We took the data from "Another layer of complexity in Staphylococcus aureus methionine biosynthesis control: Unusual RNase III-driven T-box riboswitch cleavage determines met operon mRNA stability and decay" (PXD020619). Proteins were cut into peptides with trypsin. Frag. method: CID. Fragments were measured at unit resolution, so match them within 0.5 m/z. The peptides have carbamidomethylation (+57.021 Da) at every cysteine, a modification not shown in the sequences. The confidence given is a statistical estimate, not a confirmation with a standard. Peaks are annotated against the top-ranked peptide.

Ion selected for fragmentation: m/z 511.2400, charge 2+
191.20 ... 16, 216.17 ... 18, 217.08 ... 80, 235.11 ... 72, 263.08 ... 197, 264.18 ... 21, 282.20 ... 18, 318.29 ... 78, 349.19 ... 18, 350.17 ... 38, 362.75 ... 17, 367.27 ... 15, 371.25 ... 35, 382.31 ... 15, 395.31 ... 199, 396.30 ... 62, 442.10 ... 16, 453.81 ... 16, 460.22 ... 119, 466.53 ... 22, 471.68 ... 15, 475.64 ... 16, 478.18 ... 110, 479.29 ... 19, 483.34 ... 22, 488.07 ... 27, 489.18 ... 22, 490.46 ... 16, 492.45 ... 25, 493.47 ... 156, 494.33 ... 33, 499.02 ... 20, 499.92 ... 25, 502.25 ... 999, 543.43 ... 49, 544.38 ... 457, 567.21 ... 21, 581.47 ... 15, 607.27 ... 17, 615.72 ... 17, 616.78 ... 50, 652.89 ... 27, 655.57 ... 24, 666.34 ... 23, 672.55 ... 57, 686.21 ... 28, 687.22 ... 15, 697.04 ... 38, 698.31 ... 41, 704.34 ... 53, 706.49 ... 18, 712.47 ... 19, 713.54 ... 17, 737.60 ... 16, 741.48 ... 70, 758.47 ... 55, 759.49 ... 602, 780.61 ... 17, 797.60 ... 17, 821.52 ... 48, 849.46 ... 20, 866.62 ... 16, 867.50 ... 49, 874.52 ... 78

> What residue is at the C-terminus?
Lysine [K].

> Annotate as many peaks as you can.
- 318.29: y2
- 544.38: y4
- 672.55: y5
- 759.49: y6
- 874.52: y7
- 263.08: b2
- 350.17: b3
- 478.18: b4
- 704.34: b6
- 867.50: b7
- 741.48: y6-H2O
- 460.22: b4-H2O
- 849.46: b7-H2O
- 235.11: a2
- 502.25: precursor-H2O++
- 479.29: b4 isotope

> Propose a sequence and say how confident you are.
FDSQPEYK(+8)
Confidence: almost certain
Next best: none in contention

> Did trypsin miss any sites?
It has none.

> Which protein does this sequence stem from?
Catalase-like protein (katB, Q9L4S2), residues 397 to 404 (not unique: other genes encoding it, 7).

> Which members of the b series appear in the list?
b2, b3, b4, b6 and b7.

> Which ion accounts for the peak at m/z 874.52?
m/z 874.52 is assigned as y7, that is, the last 7 residues (DSQPEYK), charge 1+.